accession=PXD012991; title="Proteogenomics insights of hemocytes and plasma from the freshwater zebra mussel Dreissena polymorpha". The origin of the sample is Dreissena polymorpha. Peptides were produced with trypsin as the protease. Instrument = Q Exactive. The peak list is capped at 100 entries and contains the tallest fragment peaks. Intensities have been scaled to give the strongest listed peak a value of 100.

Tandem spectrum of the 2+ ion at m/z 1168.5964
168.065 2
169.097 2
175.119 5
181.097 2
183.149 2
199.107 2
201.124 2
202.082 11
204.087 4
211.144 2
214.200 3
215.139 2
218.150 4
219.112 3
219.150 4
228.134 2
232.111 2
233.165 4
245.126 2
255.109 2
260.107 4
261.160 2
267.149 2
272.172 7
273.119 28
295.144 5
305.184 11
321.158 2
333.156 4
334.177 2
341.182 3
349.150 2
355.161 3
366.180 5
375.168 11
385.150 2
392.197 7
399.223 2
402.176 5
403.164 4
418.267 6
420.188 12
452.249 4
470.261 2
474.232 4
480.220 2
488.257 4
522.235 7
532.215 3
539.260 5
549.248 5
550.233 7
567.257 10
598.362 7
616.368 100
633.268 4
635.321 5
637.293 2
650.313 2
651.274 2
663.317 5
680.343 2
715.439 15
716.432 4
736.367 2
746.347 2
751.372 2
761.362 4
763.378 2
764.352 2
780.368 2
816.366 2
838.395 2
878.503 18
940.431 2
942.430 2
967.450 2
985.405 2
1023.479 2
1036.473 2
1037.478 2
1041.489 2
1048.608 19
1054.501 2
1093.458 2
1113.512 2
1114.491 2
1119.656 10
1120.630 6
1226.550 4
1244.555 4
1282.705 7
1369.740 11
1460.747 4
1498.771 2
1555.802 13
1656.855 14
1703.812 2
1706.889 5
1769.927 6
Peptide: SNAFFITGESYAGIYVPTLSAK (confidence 99%)
PTMs: none; Precursor error: +2.0 ppm; Bonds covered: 17 of 21; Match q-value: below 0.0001; Source protein: Carboxypeptidase (DPMN_175948, A0A9D4E979); Order not shown by the fragments: S1-N2, G13-I14, P17-T18, A21-K22
What each peak is:
218.15: y_2
305.18: y_3
418.27: y_4
616.37: y_6
715.44: y_7
878.50: y_8
1048.61: y_10
1119.66: y_11
1282.71: y_12
1369.74: y_13
1498.77: y_14
1555.80: y_15
1656.86: y_16
1769.93: y_17
202.08: b_2
273.12: b_3
420.19: b_4
567.26: b_5
680.34: b_6
967.45: b_9
1054.50: b_10
201.12: y_2-NH3
598.36: y_6-H2O
255.11: b_3-H2O
402.18: b_4-H2O
403.16: b_4-NH3
549.25: b_5-H2O
550.23: b_5-NH3
663.32: b_6-NH3
763.38: b_7-H2O
764.35: b_7-NH3
1036.47: b_10-H2O
1703.81: b_16-NH3
245.13: a_3
392.20: a_4
539.26: a_5
181.10: int(PT-H2O)
199.11: int(PT)
215.14: int(IT)
219.11: int(AF)
233.17: int(FI-CO)
261.16: int(FI)
267.15: int(FF-CO)
295.14: int(FF)
333.16: int(NAF)
334.18: int(GIY)
366.18: int(AFF)
399.22: int(PTLS)
470.26: int(PTLSA)
1037.48: b_10-H2O M+1